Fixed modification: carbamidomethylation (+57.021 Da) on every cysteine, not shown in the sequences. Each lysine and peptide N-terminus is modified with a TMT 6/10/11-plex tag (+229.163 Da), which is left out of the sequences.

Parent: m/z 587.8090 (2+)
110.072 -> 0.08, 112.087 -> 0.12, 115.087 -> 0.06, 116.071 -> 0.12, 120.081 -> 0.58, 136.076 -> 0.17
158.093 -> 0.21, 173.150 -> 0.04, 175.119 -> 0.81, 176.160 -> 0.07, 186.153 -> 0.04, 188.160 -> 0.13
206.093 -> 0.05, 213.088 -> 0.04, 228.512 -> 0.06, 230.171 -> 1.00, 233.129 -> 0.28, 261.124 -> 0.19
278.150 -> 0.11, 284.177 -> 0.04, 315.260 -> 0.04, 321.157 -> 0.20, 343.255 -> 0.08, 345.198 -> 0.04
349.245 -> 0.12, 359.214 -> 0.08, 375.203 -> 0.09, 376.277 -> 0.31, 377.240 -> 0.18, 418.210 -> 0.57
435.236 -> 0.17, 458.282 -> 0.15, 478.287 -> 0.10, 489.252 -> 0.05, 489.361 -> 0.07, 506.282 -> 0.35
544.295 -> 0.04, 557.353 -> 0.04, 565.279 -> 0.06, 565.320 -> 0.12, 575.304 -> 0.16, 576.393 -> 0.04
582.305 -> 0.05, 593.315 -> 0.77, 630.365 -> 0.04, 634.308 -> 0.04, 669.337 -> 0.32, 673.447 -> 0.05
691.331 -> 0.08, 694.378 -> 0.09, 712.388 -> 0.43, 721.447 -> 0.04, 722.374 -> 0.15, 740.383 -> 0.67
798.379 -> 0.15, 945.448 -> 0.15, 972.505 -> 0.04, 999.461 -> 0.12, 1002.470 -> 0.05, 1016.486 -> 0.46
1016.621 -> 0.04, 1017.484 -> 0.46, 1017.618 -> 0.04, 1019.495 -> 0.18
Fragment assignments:
mz,ion
175.119,y1
435.236,y3
582.305,y4
669.337,y5
798.379,y6
377.240,b1
506.282,b2
593.315,b3
740.383,b4
158.093,y1-17
321.157,y2-17
418.210,y3-17
565.279,y4-17
575.304,b3-18
722.374,b4-18
349.245,a1
478.287,a2
565.320,a3
712.388,a4
233.129,int PY-28
261.124,int PY
112.087,immonium R-17
120.081,immonium F
136.076,immonium Y
230.171,intact tag
Possible identities: {"FESFPYR": "98%"}
Molecular formula: C54[13C]4H80N11[15N]O14; Calculated monoisotopic mass: 1173.6021 Da; Mass error: +1.1 ppm; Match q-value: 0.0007; Order not fixed by the main ion series: P5-Y6

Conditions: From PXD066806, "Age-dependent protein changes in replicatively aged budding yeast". Sample origin: Saccharomyces cerevisiae. Digestion was done with trypsin. Acquisition was done on Q Exactive.